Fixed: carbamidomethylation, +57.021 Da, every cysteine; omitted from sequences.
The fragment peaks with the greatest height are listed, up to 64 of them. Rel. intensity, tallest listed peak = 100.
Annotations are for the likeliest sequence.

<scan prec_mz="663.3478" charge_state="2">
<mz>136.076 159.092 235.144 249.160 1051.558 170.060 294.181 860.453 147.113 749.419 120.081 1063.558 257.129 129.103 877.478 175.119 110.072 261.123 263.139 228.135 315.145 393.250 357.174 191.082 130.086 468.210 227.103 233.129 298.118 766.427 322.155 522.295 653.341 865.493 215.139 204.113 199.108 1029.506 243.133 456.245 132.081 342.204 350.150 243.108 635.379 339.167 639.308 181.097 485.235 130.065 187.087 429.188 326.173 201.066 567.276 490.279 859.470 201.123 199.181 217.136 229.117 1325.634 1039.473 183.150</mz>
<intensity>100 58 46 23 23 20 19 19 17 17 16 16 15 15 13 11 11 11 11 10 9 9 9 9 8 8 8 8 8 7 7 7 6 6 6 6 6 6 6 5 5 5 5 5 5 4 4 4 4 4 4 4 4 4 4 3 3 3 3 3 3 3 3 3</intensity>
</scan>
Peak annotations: 120.08 immonium F; 129.10 y1-18; 130.09 y1-17; 136.08 immonium Y; 147.11 y1; 159.09 immonium W; 201.12 internal-EV-28; 215.14 internal-LE-28; 228.14 internal-NL; 229.12 internal-EV; 235.14 a2; 243.11 internal-QN; 243.13 internal-LE; 263.14 b2; 294.18 y2; 315.15 internal-WQ; 322.16 internal-YW-28; 339.17 internal-NLE-18; 342.20 internal-LEV; 350.15 internal-YW; 357.17 internal-NLE; 393.25 y3; 429.19 internal-WQN; 456.25 internal-NLEV; 485.24 internal-QNLE; 522.30 y4; 635.38 y5; 749.42 y6; 859.47 y7-18; 860.45 y7-17; 877.48 y7; 1063.56 y8
Putative peptide: VYWQNLEVFK (prob. 0.99)
Mods: none
Molecular formula: C65H92N14O16
Error: -0.4 ppm
Intensity explained: 66%
Bonds covered: 8 of 9
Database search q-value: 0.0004
Observed mass: 1324.681 Da

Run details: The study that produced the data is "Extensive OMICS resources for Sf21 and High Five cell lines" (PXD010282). The study's record names Spodoptera frugiperda and Trichoplusia ni. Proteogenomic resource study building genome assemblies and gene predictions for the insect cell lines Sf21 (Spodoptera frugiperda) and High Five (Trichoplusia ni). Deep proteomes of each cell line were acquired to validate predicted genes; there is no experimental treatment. Sample details: strain: Sf21; material: cells; extract: tryptic peptides, high pH reversed-phase prefractionated; method: MaxQuant Andromeda peak list, HCD FTMS. Proteins were proteolysed with trypsin. Charge deconvolution was applied to those fragments whose charge was readable.